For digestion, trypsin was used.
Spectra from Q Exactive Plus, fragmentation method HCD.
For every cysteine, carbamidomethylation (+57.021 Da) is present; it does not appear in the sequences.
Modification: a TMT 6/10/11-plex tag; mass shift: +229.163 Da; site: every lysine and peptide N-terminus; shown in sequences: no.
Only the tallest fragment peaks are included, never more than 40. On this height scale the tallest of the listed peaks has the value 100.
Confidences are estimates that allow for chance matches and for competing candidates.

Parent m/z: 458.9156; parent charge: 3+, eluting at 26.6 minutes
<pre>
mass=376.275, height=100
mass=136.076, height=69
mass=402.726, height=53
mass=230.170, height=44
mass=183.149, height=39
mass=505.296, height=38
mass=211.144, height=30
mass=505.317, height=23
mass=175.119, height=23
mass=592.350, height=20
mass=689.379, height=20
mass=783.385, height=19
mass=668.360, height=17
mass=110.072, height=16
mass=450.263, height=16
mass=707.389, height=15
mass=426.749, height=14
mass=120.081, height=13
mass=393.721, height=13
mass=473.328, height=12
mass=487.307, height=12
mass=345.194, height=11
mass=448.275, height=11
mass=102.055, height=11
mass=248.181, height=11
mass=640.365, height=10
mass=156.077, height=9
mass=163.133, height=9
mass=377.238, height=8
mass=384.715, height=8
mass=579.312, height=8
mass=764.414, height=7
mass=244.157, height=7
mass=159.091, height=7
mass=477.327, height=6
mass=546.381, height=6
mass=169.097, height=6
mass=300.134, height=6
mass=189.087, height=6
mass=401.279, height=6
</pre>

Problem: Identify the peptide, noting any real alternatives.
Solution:
1. FAGYDSEK, probability 99%

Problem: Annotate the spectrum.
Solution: y1+ = 376.28, imm. Y = 136.08, tag ion = 230.17, b3+ = 505.30, y2+ = 505.32, y3+ = 592.35, b5+ = 783.39, b4+ = 668.36, imm. F = 120.08, y2-H2O+ = 487.31, b2+ = 448.28, imm. E = 102.06, a4+ = 640.37, b1+ = 377.24, y2-H2O++ = 244.16

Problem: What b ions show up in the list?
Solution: b1, b2, b3, b4 and b5.

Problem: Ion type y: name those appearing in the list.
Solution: y1, y2 and y3.

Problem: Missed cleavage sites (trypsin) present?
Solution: The peptide contains none.

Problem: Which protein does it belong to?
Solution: Phenylalanine--tRNA ligase alpha subunit (pheS, A0ABX6NIE3), residues 303 to 310.